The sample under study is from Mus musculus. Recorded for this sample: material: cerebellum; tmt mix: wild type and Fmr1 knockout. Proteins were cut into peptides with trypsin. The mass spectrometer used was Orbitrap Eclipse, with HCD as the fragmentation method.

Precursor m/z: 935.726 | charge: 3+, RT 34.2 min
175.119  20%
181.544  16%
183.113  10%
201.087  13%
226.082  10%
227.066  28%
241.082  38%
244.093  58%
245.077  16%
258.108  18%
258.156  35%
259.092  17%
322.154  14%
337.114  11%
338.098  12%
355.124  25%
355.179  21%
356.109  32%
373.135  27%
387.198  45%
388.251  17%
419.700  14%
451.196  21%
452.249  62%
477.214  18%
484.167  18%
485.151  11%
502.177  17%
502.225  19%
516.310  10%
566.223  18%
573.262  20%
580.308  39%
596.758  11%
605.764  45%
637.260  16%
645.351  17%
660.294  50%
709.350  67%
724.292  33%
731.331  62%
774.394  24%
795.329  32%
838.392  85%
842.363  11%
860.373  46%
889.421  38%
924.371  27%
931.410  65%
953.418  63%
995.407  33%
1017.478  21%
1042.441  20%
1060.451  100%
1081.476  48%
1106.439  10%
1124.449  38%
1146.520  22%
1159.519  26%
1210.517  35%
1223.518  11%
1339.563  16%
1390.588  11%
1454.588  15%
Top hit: (tmtpro)-M(ox)QEEDQEEDQVEAEASADEM(ox)R
ID confidence: 99%
Chemical formula: C103[13C]7H174N28[15N]2O51S2; Calculated monoisotopic mass: 2804.1561 Da; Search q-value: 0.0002; Taxon: Mus musculus; Order taken from the database: none
Interpreted peaks:
175.119	y1
258.156	y2-CH4SO
322.154	y2
355.124	internal EDQ-H2O
373.135	internal EDQ
387.198	y3-CH4SO
451.196	y3
452.249	b1
502.177	internal QEED
502.225	y4-CH4SO
516.310	b2-CH4SO
566.223	y4
573.262	y5-CH4SO
580.308	b2
637.260	y5
645.351	b3-CH4SO
660.294	y6-CH4SO
709.350	b3
724.292	y6
731.331	y7-CH4SO
774.394	b4-CH4SO
795.329	y7
838.392	b4
860.373	y8-CH4SO
889.421	b5-CH4SO
924.371	y8
931.410	y9-CH4SO
953.418	b5
995.407	y9
1017.478	b6-CH4SO
1060.451	y10-CH4SO
1081.476	b6
1106.439	y10-H2O
1124.449	y10
1146.520	b7-CH4SO
1159.519	y11-CH4SO
1210.517	b7
1223.518	y11
1339.563	b8
1390.588	b9-CH4SO
1454.588	b9